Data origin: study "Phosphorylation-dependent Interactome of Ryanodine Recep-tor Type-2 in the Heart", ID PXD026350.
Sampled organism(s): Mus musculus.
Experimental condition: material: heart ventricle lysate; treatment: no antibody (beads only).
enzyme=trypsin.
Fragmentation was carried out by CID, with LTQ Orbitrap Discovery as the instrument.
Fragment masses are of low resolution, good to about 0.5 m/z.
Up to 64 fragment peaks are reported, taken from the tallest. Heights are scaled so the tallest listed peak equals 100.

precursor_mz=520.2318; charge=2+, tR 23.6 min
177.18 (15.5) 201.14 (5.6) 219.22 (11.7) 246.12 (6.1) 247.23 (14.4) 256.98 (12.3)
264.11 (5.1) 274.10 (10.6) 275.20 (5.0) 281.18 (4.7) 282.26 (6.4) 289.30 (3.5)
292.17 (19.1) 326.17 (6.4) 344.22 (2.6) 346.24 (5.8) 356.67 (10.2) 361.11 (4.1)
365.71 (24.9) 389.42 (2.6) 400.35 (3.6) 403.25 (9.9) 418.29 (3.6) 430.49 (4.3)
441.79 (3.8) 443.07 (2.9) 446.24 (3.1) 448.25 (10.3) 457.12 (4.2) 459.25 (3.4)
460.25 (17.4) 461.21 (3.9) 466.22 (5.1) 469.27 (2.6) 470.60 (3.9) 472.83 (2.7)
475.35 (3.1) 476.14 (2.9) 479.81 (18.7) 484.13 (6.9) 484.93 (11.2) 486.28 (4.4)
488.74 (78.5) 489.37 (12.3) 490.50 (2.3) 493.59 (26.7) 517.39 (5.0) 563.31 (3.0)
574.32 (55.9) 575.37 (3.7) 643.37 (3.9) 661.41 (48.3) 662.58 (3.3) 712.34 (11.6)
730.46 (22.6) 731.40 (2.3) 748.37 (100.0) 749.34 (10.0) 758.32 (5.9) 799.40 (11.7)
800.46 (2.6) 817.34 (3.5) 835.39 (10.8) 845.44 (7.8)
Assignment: [+57.0215]-FSSSGGGGGGGR
Confidence in the match: moderate, 70%
Not ruled out: something else, very weak, 30%
Precursor neutral mass: 1038.449 Da
Peak assignments: a1 at 177.18 | a2 at 264.11 | b2-H2O at 274.10 | y3 at 289.30 | b2 at 292.17 | y4 at 346.24 | b3-H2O at 361.11 | y10-H2O²⁺ at 365.71 | y5 at 403.25 | b4-H2O at 448.25 | y6 at 460.25 | y6 isotope at 461.21 | b4 at 466.22 | y8 at 574.32 | y8 isotope at 575.37 | y9-H2O at 643.37 | y9 at 661.41 | y9 isotope at 662.58 | y10 at 748.37 | y10 isotope at 749.34 | y11-H2O at 817.34 | y11 at 835.39